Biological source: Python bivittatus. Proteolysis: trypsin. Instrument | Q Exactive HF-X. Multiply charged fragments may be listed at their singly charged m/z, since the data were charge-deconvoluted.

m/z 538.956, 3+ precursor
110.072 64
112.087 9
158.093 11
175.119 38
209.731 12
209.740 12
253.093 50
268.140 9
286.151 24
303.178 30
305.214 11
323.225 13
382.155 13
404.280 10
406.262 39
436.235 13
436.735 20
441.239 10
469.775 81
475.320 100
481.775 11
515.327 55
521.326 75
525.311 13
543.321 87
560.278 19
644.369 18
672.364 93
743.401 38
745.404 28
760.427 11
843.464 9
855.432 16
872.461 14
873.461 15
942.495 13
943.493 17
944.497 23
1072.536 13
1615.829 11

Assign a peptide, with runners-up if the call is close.
[TMTpro]-THEAQALQEQR
Match confidence: 0.99

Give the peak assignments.
y1 175.119
y2 303.178
y4 560.278
y7 872.461
y7(2+) 436.735
y8 943.493
y9 1072.536
b1 406.262
b2 543.321
b3 672.364
b4 743.401
b5(2+) 436.235
b6 942.495
y1-NH3 158.093
y2-NH3 286.151
y7-NH3 855.432
b2-H2O 525.311
a2 515.327
a3 644.369
immonium H 110.072
immonium R-NH3 112.087
cleaved tag 305.214
y7 13C 873.461

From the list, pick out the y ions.
y1, y2, y4, y7, y8 and y9.

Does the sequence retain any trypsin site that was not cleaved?
No missed sites.

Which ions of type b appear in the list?
b1, b2, b3, b4, b5 and b6.

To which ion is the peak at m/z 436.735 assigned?
The m/z 436.735 peak is y7(2+), meaning the last 7 residues (QALQEQR), charge 2+.